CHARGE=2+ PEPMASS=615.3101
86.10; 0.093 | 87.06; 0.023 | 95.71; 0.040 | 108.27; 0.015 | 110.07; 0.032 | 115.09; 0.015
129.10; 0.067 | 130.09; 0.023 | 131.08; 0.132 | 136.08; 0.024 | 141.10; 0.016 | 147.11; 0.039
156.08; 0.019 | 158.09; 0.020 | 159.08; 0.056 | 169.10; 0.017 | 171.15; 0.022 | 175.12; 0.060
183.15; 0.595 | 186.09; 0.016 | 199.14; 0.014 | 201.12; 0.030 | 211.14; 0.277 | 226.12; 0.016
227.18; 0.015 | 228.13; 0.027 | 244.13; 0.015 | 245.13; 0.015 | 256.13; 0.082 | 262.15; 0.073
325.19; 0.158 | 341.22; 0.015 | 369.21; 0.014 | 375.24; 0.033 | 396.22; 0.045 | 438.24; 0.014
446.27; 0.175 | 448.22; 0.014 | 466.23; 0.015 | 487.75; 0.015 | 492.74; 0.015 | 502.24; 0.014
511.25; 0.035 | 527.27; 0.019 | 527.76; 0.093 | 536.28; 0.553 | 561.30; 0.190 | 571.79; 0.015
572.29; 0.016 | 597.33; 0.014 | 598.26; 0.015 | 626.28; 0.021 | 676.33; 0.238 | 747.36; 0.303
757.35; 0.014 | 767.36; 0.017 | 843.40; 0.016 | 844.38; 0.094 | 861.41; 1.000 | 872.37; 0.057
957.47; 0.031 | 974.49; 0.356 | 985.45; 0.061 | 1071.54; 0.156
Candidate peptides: {"SAPLNADDAISR": "99%"}
Chemical formula: C50H84N16O20 | Monoisotopic mass: 1228.6048 Da | Intensity explained: 89% | From protein: Uncharacterized protein (PBR_1871, D8DUW8) | Location: 62-73 | Species: Segatella baroniae | Stretches of unproven order: none
Marked peaks: 86.10 -> Imm-L/I, 87.06 -> Imm-N, 131.08 -> a2, 141.10 -> int. AP-CO, 158.09 -> y1-NH3, 159.08 -> b2, 169.10 -> int. AP, 175.12 -> y1, 183.15 -> int. PL-CO, 186.09 -> int. NA, 201.12 -> int. IS, 211.14 -> int. PL, 228.13 -> a3, 245.13 -> y2-NH3, 256.13 -> b3, 262.15 -> y2, 325.19 -> int. PLN, 341.22 -> a4, 369.21 -> b4, 375.24 -> y3, 396.22 -> int. APLN, 446.27 -> y4, 466.23 -> b5-NH3, 487.75 -> y9²⁺, 511.25 -> int. PLNAD, 527.27 -> y10-H2O²⁺, 527.76 -> y10-NH3²⁺, 536.28 -> y10²⁺, 561.30 -> y5, 571.79 -> y11²⁺, 626.28 -> int. PLNADD, 676.33 -> y6, 747.36 -> y7, 843.40 -> y8-H2O, 844.38 -> y8-NH3, 861.41 -> y8, 957.47 -> y9-NH3, 974.49 -> y9, 1071.54 -> y10

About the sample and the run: Organism(s): Segatella baroniae B14. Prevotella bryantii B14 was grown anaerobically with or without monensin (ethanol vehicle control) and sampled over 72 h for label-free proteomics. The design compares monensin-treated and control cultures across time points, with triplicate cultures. Experimental condition: strain: B14; material: cells; medium: M2-B. The sample was digested using trypsin. Spectra from Q Exactive HF, fragmentation method HCD.